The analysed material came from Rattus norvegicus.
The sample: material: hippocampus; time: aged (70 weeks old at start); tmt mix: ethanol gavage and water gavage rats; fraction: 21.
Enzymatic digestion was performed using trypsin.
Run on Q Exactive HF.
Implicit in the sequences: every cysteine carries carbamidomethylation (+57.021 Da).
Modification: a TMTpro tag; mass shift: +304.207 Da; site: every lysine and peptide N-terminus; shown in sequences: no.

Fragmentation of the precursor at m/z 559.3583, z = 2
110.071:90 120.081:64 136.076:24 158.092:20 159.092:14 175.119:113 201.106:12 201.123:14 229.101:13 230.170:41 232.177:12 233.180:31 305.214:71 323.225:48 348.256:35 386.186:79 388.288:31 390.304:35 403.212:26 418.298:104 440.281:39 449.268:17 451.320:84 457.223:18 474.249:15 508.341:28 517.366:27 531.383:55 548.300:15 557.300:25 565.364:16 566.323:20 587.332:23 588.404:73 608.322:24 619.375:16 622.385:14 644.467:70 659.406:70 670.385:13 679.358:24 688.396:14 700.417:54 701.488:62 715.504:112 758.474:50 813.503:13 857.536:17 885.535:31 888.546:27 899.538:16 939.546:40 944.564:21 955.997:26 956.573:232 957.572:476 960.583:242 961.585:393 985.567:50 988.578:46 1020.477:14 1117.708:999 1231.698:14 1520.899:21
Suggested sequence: IILAPMR, 0.98
Chemical formula: C45[13C]7H93N11[15N]2O11S
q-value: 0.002
From protein: ATP-binding cassette sub-family C member 8 (Abcc8, Q09429)
Protein's organism: Rattus norvegicus
Observed mass: 1116.702 Da
Order not shown by the fragments: P5-M6
Ion assignments: 1117.708 precursor | 175.119 y1 | 715.504 b4 | 418.298 b1 | 386.186 y3-NH3 | 305.214 cleaved tag | 644.467 b3 | 531.383 b2 | 700.417 y6 | 390.304 a1 | 403.212 y3 | 587.332 y5 | 158.092 y1-NH3 | 457.223 y4-NH3 | 474.249 y4